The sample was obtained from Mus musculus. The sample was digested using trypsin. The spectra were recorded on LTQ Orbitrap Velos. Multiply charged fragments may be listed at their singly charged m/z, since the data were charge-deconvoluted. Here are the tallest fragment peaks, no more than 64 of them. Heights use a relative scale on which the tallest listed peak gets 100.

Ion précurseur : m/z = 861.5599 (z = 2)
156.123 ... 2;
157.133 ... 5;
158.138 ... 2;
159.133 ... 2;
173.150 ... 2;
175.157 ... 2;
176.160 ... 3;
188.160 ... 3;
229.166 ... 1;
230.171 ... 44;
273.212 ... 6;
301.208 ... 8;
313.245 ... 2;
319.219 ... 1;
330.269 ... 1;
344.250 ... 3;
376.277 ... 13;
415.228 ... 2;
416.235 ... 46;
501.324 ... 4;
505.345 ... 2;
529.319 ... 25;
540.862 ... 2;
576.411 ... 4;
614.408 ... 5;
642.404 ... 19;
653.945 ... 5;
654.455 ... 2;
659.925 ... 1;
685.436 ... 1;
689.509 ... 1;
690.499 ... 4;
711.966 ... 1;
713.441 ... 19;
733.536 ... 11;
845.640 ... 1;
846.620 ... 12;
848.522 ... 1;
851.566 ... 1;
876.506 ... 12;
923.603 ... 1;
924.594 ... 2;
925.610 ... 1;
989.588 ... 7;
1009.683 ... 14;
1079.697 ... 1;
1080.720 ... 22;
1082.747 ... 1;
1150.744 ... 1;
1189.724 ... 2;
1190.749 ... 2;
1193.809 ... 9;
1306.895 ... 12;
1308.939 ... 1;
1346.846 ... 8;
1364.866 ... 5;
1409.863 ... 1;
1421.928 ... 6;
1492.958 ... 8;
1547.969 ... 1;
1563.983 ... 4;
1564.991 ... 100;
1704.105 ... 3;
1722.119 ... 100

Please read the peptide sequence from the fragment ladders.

Precursor at m/z 861.5599 and 2+, hence neutral mass 1721.105 Da.

In the y series, reading runs from the C-terminus and begins at water plus a proton (19.018):
y1 376.277: +357.259 = K(+229.16)
y2 733.536: +357.259 = K(+229.16)
y3 846.620: +113.084 = L/I
y4 1009.683: +163.063 = Y
y5 1080.720: +71.037 = A
y6 1193.809: +113.089 = L/I
y7 1306.895: +113.086 = L/I
y8 1421.928: +115.033 = D
From the final y ion to the full peptide (MH+): 300.18 = A with the terminal +229.16

For the b series, read from the N-terminus and start from a proton (1.007):
b1 301.208: +300.201 = A with the terminal +229.16
b2 416.235: +115.027 = D
b3 529.319: +113.084 = L/I
b4 642.404: +113.085 = L/I
b5 713.441: +71.037 = A
b6 876.506: +163.065 = Y
b7 989.588: +113.082 = L/I
b8 1346.846: +357.258 = K(+229.16)
What is left from the last b ion to MH+ less water: 357.26 = K(+229.16)

The match is the peptide (tmt)-ADLIAYLK(tmt)K(tmt). Its calculated mass is 1721.106 Da. These steps cannot tell L from I.

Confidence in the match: firm
Fragment annotation: 230.171 is cleaved tag, 273.212 is a1, 301.208 is b1, 376.277 is y1, 416.235 is b2, 501.324 is a3, 505.345 is y4²⁺, 529.319 is b3, 540.862 is y5²⁺, 614.408 is a4, 642.404 is b4, 653.945 is y7²⁺, 713.441 is b5, 733.536 is y2, 846.620 is y3, 876.506 is b6, 989.588 is b7, 1009.683 is y4, 1080.720 is y5, 1193.809 is y6, 1306.895 is y7, 1346.846 is b8, 1421.928 is y8, 1722.119 is p